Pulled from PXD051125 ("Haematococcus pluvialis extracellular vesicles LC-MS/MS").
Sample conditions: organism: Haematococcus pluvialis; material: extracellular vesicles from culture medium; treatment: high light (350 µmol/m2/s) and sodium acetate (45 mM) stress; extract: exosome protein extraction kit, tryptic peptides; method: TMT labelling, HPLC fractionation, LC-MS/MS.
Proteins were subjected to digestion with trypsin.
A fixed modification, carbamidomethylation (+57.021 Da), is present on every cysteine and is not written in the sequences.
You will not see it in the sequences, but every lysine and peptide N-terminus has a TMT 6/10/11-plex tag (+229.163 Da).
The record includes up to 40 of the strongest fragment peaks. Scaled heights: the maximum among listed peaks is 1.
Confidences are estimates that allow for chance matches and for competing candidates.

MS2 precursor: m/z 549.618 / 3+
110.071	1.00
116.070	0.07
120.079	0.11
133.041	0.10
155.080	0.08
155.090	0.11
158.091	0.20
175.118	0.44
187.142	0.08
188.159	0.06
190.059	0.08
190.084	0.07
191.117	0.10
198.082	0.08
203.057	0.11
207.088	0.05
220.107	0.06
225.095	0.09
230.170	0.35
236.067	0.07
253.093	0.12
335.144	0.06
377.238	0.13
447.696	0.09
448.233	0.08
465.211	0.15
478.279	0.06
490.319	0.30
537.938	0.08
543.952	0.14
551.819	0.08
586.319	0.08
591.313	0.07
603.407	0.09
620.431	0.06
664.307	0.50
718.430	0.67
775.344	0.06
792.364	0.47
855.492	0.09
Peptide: FIIDHQDTICR - very strong
PTMs: only the fixed ones
Calculated mass: 1645.8449 Da
Matched intensity: 77%
Bonds covered: 9 of 10
Observed mass: 1645.832 Da
Residues whose order the peaks leave open: D7-T8
Labelled peaks: {"immonium H": 110.071, "immonium F": 120.079, "immonium C(cam)": 133.041, "y1-17": 158.091, "y1": 175.118, "intact tag": 230.170, "int. DH": 253.093, "y2": 335.144, "b1": 377.238, "y3": 448.233, "y7(2+)": 465.211, "b2": 490.319, "precursor-17(3+)": 543.952, "b8-18(2+)": 591.313, "b3": 603.407, "y5": 664.307, "b4": 718.430, "y6-17": 775.344, "y6": 792.364, "b5": 855.492}